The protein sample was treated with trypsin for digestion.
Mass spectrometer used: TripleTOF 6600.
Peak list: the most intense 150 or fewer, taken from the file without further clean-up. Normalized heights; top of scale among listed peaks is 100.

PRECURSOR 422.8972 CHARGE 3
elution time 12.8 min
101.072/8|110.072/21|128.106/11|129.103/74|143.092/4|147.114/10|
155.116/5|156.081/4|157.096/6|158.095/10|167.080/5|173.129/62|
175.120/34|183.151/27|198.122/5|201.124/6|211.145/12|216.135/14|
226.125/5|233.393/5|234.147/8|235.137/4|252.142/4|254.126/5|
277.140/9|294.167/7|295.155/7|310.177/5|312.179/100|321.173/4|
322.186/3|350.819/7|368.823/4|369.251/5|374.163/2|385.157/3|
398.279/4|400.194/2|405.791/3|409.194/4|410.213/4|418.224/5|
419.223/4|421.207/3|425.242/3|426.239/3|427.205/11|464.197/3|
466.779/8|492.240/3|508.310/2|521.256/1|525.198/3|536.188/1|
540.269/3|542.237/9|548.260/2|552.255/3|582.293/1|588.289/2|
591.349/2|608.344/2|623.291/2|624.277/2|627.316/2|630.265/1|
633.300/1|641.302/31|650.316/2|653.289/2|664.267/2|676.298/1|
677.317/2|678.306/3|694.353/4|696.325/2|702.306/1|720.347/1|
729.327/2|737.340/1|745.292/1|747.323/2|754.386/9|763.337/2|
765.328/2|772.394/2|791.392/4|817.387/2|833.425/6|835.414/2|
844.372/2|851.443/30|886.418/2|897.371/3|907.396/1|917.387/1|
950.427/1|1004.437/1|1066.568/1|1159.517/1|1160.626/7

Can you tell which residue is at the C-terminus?
R, arginine.

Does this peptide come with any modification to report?
None to report.

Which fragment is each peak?
175.120 is y1; 312.179 is y2; 427.205 is y3; 542.237 is y4; 641.302 is y5; 754.386 is y6; 851.443 is y7; 1066.568 is y9; 201.124 is b2; 158.095 is y1-NH3; 294.167 is y2-H2O; 295.155 is y2-NH3; 409.194 is y3-H2O; 623.291 is y5-H2O; 624.277 is y5-NH3; 833.425 is y7-H2O; 173.129 is a2; 183.151 is PI-CO internal; 198.122 is SK-H2O internal; 211.145 is PI internal; 216.135 is SK internal; 425.242 is PIVD internal; 540.269 is PIVDD internal; 110.072 is H immonium

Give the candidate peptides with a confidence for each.
TVSKPIVDDHR
Confidence in the match: 99%

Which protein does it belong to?
Protein-export membrane protein SecF (secF, Q79VF7), residues 383 to 393.

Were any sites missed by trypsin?
No.

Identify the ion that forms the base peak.
m/z 312.179 is due to y2, that is, the last 2 residues (HR), charge 1+.

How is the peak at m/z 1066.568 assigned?
m/z 1066.568, ion y9, the last 9 residues (SKPIVDDHR), charge 1+.